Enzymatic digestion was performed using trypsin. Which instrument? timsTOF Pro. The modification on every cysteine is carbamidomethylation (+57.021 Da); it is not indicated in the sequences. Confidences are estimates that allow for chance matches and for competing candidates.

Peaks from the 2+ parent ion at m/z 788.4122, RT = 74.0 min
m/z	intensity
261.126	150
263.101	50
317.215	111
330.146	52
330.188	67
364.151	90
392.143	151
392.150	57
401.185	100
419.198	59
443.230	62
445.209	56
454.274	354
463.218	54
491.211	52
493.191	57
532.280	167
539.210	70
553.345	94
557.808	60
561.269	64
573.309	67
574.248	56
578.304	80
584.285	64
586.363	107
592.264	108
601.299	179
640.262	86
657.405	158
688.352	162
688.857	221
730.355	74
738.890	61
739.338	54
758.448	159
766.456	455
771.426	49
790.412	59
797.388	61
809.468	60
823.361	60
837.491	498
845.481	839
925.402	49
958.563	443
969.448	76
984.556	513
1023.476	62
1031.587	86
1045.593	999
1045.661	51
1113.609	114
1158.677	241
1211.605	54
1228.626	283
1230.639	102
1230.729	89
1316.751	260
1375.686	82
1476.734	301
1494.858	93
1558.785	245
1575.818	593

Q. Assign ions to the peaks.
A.
317.215 y_3 +GLK
454.274 y_4 +H
553.345 y_5 +V
766.456 y_7 +NV
837.491 y_8 +A
984.556 y_9 +F
1113.609 y_10 +E
1228.626 y_11 +D
1375.686 y_12 +F
688.352 y_12²⁺
1476.734 y_13 +T
738.890 y_13²⁺
463.218 b_4
592.264 b_5 +E
739.338 b_6 +F
1023.476 b_9 +ANV
1211.605 y_11-NH3
730.355 y_13-NH3²⁺
330.188 b_3-H2O
445.209 b_4-H2O
574.248 b_5-H2O
1575.818 prec
364.151 int(TFD)
392.143 int(FDE)
493.191 int(TFDE)
539.210 int(FDEF)
688.857 y_12²⁺+i

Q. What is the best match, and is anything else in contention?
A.
  VTFDEFANVVHGLK | 99%
Further peaks fit a co-eluting peptide: M[Oxidation]LSALSLSTAAQIVR, charge 2, m/z 788.94; its peaks: b_2 261.126, b_4 419.198, b_5 532.280, y_5 586.363, y_6 657.405, y_7 758.448, y_8 845.481, y_9 958.563, y_10 1045.593, y_11 1158.677, y_13 1316.751